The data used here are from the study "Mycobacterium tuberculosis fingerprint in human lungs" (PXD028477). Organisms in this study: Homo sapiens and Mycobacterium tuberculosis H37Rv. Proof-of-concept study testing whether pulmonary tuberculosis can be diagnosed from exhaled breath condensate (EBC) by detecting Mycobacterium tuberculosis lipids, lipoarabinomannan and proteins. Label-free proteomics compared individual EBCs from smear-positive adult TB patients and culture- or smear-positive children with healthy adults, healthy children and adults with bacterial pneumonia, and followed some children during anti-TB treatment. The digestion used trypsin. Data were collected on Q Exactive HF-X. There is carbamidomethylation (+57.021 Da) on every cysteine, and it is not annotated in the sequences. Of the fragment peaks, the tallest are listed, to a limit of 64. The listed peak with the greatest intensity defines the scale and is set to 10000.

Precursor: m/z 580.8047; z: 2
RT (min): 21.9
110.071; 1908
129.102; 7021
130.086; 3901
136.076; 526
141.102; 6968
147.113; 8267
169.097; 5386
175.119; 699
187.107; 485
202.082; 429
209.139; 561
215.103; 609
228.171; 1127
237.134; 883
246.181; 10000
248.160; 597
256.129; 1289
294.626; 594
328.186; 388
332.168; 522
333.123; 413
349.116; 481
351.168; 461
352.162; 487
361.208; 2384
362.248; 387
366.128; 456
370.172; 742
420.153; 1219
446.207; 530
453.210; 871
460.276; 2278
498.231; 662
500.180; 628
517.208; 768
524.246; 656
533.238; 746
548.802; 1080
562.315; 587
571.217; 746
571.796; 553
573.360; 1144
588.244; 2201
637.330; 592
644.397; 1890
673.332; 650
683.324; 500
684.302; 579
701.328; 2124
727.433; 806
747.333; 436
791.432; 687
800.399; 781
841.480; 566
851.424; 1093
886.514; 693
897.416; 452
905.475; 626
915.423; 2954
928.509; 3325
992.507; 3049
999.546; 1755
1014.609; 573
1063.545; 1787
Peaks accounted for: {"y2": 246.181, "y1": 147.113, "y1-H2O": 129.102, "a2": 141.102, "b2": 169.097, "y1-NH3": 130.086, "y9-CH4SO": 928.509, "y9": 992.507, "b9": 915.423, "y3": 361.208, "y4": 460.276, "b6": 588.244, "b7": 701.328, "y6": 644.397, "y10": 1063.545, "y10-CH4SO": 999.546, "b3": 256.129, "int. ASNM[Oxidation]": 420.153, "y5": 573.360, "y2-H2O": 228.171, "b9-CH4SO": 851.424, "precursor-CH4SO^2": 548.802, "b5-CH4SO": 453.210, "y7-CH4SO": 727.433, "b8": 800.399, "b5": 517.208, "b6-NH3": 571.217, "b4": 370.172, "y7": 791.432, "b6-CH4SO": 524.246, "a7": 673.332, "b5-NH3": 500.180, "y8": 905.475, "int. VD": 215.103, "b7-CH4SO": 637.330, "b7-NH3": 684.302, "y8-CH4SO": 841.480, "precursor-H2O^2": 571.796, "int. NM[Oxidation]AI": 446.207, "b7-H2O": 683.324, "b4-H2O": 352.162, "int. VD-CO": 187.107, "int. SNM[Oxidation]": 349.116, "b9-H2O": 897.416, "int. SN": 202.082, "int. NM[Oxidation]A": 333.123, "int. IVD": 328.186}
First choice: PASNM[Oxidation]AIVDVK [99%]
Explained intensity: 89%
Bonds covered: 10 of 10
Protein match: Alpha-2-macroglobulin (A2M, Q7SIH1)
Stretches of unproven order: none